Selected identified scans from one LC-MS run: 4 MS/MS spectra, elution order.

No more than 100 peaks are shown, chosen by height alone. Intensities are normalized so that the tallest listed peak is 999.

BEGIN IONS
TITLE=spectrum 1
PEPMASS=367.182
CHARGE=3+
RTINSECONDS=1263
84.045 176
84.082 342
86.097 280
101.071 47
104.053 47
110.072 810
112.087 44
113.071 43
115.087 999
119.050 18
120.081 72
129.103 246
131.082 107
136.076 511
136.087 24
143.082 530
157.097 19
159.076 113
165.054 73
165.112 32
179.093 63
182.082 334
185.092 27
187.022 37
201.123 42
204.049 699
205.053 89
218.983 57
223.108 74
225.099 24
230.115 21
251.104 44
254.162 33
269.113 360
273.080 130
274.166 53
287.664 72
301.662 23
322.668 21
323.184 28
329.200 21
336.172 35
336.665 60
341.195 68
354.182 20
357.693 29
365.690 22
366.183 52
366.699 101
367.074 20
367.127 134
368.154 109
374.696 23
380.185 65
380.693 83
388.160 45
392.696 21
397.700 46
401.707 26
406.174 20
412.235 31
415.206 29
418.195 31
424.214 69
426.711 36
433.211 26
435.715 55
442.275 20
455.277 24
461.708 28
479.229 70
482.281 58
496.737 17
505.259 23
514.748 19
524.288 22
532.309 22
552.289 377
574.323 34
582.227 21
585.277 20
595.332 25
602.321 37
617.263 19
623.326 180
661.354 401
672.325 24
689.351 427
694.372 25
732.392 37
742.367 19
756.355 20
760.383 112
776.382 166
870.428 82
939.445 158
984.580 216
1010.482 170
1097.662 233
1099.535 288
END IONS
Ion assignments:
| m/z | ion |
|---|---|
| 110.072 | imm H |
| 112.087 | imm R-NH3 |
| 115.087 | a(2) |
| 136.076 | imm Y |
| 143.082 | b(2) |
| 182.082 | y(1) |
| 230.115 | b(3) |
| 251.104 | y(2)-H2O |
| 269.113 | y(2) |
| 323.184 | int. SPR-H2O |
| 341.195 | int. SPR |
| 388.160 | y(3)-H2O |
| 406.174 | y(3) |
| 426.711 | y(7)-H2O²⁺ |
| 435.715 | y(7)²⁺ |
| 479.229 | y(8)²⁺ |
| 514.748 | y(9)²⁺ |
| 602.321 | int. PRPNH |
| 617.263 | y(5) |
| 689.351 | int. PRPNHS |
| 694.372 | b(7) |
| 756.355 | y(6)-NH3 |
| 870.428 | y(7) |
| 939.445 | y(8)-H2O |
| 1010.482 | y(9)-H2O |
| 1099.535 | prec |
Candidate: AASPRPNHSY
Est. probability: 0.99
Intensity explained: 46% | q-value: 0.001 | From protein: Protein FAM117A (FAM117A, Q9C073) | Residues: 325-334 | Protein's organism: Homo sapiens | Observed mass: 1098.524 Da | Order not fixed by the main ion series: P4-R5, P6-N7

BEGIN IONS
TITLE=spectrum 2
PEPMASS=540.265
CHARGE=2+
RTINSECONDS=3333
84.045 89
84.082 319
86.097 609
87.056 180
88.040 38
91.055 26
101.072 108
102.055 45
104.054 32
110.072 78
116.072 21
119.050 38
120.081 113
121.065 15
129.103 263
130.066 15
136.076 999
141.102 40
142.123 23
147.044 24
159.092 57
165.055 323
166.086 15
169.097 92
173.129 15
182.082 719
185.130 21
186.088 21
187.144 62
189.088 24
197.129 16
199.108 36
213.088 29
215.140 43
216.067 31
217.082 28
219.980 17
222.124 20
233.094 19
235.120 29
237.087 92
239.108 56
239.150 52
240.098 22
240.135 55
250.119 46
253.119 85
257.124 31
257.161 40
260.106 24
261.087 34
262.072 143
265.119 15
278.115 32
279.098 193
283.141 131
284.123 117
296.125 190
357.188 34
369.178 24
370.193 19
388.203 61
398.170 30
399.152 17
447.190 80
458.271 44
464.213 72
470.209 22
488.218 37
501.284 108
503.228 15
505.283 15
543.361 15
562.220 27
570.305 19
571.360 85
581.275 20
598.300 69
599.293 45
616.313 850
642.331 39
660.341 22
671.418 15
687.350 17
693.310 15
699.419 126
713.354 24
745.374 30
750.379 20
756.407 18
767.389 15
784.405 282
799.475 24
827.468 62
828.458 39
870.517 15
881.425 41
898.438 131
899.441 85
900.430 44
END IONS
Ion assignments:
| m/z | ion |
|---|---|
| 84.045 | imm Q-NH3 |
| 84.082 | imm K-NH3 |
| 86.097 | imm L/I |
| 87.056 | imm N |
| 88.040 | imm D |
| 101.072 | imm Q |
| 104.054 | imm M |
| 136.076 | imm Y |
| 141.102 | int. PA-CO |
| 169.097 | int. PA |
| 182.082 | y(1) |
| 186.088 | int. AN |
| 213.088 | int. DP |
| 239.150 | b(2)-H2O |
| 240.135 | b(2)-NH3 |
| 257.161 | b(2) |
| 260.106 | int. QM |
| 278.115 | y(2)-H2O |
| 279.098 | y(2)-NH3 |
| 283.141 | int. PAN |
| 284.123 | int. DPA |
| 296.125 | y(2) |
| 357.188 | b(6)²⁺ |
| 370.193 | b(3)-H2O |
| 388.203 | b(3) |
| 398.170 | int. DPAN |
| 447.190 | y(4)-NH3 |
| 464.213 | y(4) |
| 488.218 | int. QMLD |
| 501.284 | b(4) |
| 562.220 | y(5)-NH3 |
| 598.300 | b(5)-H2O |
| 599.293 | b(5)-NH3 |
| 616.313 | b(5) |
| 713.354 | b(6) |
| 756.407 | a(7) |
| 767.389 | b(7)-NH3 |
| 784.405 | b(7) |
| 881.425 | b(8)-NH3 |
| 898.438 | b(8) |
| 899.441 | b(8) isotope |
Candidate: KQMLDPANY
Est. probability: 0.99
Intensity explained: 70% | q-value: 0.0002 | From protein: Proliferation marker protein Ki-67 (MKI67, P46013) | Residues: 2047-2055 | Protein's organism: Homo sapiens | Observed mass: 1078.515 Da | Order not fixed by the main ion series: K1-Q2

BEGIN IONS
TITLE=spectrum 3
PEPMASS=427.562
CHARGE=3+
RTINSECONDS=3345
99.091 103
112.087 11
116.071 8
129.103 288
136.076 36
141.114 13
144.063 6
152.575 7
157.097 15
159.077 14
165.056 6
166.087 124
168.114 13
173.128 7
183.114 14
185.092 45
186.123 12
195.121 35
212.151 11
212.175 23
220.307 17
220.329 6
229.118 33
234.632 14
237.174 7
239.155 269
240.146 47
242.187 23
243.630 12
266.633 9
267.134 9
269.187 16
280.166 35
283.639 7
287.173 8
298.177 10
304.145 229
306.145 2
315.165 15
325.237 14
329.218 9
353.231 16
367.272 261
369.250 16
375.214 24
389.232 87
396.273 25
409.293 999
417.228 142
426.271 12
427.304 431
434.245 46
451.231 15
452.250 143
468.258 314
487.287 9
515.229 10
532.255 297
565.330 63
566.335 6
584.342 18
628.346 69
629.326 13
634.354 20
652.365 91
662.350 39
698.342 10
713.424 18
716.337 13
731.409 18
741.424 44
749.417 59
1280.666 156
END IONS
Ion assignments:
| m/z | ion |
|---|---|
| 112.087 | imm R-NH3 |
| 144.063 | b(2)-NH3²⁺ |
| 152.575 | b(2)²⁺ |
| 166.087 | y(1) |
| 240.146 | b(2)-CH4SO |
| 266.633 | b(4)²⁺ |
| 280.166 | int. PSI-H2O |
| 287.173 | int. KGT |
| 298.177 | int. PSI |
| 304.145 | b(2) |
| 306.145 | y(3)-H2O |
| 329.218 | int. SIK |
| 353.231 | b(3)-CH4SO |
| 375.214 | y(7)²⁺ |
| 389.232 | a(3) |
| 417.228 | b(3) |
| 426.271 | int. PSIK |
| 434.245 | y(4)-H2O |
| 452.250 | y(4) |
| 468.258 | b(4)-CH4SO |
| 515.229 | b(4)-NH3 |
| 532.255 | b(4) |
| 565.330 | y(5) |
| 566.335 | y(5) isotope |
| 584.342 | int. PSIKGT |
| 634.354 | y(6)-H2O |
| 652.365 | y(6) |
| 716.337 | b(6) |
| 731.409 | y(7)-H2O |
| 749.417 | y(7) |
| 1280.666 | prec |
Candidate: RM(ox)LDPSIKGTF
Est. probability: 0.99
Intensity explained: 40% | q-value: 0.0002 | From protein: Methionine adenosyltransferase 2 subunit beta (MAT2B, Q9NZL9) | Residues: 238-248 | Protein's organism: Homo sapiens | Observed mass: 1279.664 Da | Order not fixed by the main ion series: R1-M2, K8-T10

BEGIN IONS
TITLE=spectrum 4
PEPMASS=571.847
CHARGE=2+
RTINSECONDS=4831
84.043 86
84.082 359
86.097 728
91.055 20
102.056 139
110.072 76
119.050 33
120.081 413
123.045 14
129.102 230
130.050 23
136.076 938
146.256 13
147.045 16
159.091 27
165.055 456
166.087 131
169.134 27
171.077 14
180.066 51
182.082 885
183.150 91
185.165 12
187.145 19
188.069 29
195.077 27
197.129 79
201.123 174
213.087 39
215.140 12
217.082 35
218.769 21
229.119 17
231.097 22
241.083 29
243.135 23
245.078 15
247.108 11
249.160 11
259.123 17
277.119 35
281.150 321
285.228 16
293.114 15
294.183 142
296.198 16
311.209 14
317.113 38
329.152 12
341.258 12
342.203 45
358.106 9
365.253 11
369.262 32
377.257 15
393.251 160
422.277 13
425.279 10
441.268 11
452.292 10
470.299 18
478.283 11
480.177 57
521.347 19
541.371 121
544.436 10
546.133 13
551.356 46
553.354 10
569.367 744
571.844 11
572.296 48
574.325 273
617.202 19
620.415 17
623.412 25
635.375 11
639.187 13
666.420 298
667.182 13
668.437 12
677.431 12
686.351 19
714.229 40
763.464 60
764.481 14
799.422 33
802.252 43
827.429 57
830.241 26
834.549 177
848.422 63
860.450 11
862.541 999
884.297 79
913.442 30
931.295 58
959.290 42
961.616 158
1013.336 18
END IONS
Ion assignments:
| m/z | ion |
|---|---|
| 84.043 | imm E-H2O |
| 84.082 | imm K-NH3 |
| 86.097 | imm L/I |
| 102.056 | imm E |
| 136.076 | imm Y |
| 169.134 | int. VP-CO |
| 182.082 | y(1) |
| 197.129 | int. VP |
| 201.123 | int. EV-CO |
| 215.140 | int. LE-CO |
| 229.119 | int. EV |
| 243.135 | int. LE |
| 281.150 | y(2) |
| 294.183 | int. VPP |
| 296.198 | int. PVV |
| 341.258 | b(3) |
| 342.203 | int. VLE |
| 393.251 | int. VPPV |
| 452.292 | b(4)-H2O |
| 470.299 | b(4) |
| 541.371 | a(5) |
| 551.356 | b(5)-H2O |
| 569.367 | b(5) |
| 571.844 | prec²⁺ |
| 574.325 | y(5) |
| 666.420 | b(6) |
| 834.549 | a(8) |
| 862.541 | b(8) |
| 961.616 | b(9) |
Candidate: KVLEVPPVVY
Est. probability: 0.99
Intensity explained: 70% | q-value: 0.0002 | From protein: Cytosolic acyl coenzyme A thioester hydrolase (ACOT7, O00154) | Residues: 172-181 | Protein's organism: Homo sapiens | Observed mass: 1141.679 Da | Order not fixed by the main ion series: K1-L3, P7-V8

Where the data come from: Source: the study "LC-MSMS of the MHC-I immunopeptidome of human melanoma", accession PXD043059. Material from Homo sapiens was analysed. Sample details: extract: MHC class I immunoprecipitated peptides. Keep in mind that nobody digested this sample with a protease before measuring it. For these measurements the instrument was orbitrap.